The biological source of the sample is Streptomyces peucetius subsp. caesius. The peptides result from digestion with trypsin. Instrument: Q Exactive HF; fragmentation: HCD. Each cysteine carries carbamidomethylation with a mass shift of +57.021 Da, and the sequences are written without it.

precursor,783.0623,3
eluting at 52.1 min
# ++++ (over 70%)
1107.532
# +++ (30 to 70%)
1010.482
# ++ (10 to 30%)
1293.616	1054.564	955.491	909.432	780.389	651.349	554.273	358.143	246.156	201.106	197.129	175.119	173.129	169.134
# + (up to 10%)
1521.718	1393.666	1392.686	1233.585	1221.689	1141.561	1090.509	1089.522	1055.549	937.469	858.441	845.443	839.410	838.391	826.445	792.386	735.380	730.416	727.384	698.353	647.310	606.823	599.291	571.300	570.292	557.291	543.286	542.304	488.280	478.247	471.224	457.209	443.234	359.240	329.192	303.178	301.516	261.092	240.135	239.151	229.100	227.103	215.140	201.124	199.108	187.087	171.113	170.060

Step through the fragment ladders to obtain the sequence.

The precursor's neutral mass is 2346.165 Da, given m/z 783.0623 and charge 3+.

y series, C-terminal residue first, counted from water plus a proton (19.018):
y1 175.119: +156.101 = R
y2 246.156: +71.037 = A
y3 359.240: +113.084 = L/I
y4 488.280: +129.040 = E
y5 651.349: +163.069 = Y
y6 780.389: +129.040 = E
y7 909.432: +129.043 = E
y8 1010.482: +101.050 = T
y9 1107.532: +97.050 = P
y10 1293.616: +186.084 = W
y11 1392.686: +99.070 = V
y12 1521.718: +129.032 = E
Beyond the last y ion, up to the whole peptide (MH+): 825.45 = a stretch that the mass alone does not identify

b ladder from the N-terminus, baseline proton = 1.007:
b2 197.129: +196.122 = perhaps P + V (order unknown)
b4 457.209: +260.080 = perhaps E + M (order unknown)
b5 570.292: +113.083 = L/I
b6 698.353: +128.061 = Q
b7 826.445: +128.092 = K
b8 955.491: +129.046 = E
b9 1054.564: +99.073 = V

What the steps support is {196.122}{260.080}LQKEVWPTEEYELAR; they leave the rest open. Mass does not tell L from I, so L stands for either.

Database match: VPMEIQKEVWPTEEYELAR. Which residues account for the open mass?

Gap 196.122 -> VP (196.121)
Gap 260.080 -> ME (260.083)
Total: 2346.157 Da calculated, 2346.165 Da from the precursor.

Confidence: secure
Matched peaks:
- 1107.532: y9
- 1010.482: y8
- 909.432: y7
- 780.389: y6
- 651.349: y5
- 358.143: internal PME
- 175.119: y1
- 955.491: b8
- 1293.616: y10
- 246.156: y2
- 197.129: b2
- 554.273: y9^2
- 169.134: a2
- 201.106: internal PM-CO
- 1054.564: b9
- 1089.522: y9-H2O
- 199.108: internal PT
- 229.100: internal PM
- 471.224: internal PMEI
- 261.092: internal ME
- 359.240: y3
- 457.209: b4
- 488.280: y4
- 570.292: b5
- 698.353: b6
- 171.113: internal PT-CO
- 599.291: internal PMEIQ
- 937.469: b8-H2O
- 727.384: internal PMEIQK
- 1090.509: y9-NH3
- 1521.718: y12
- 478.247: b8^2
- 1392.686: y11
- 542.304: a5
- 647.310: y10^2
- 826.445: b7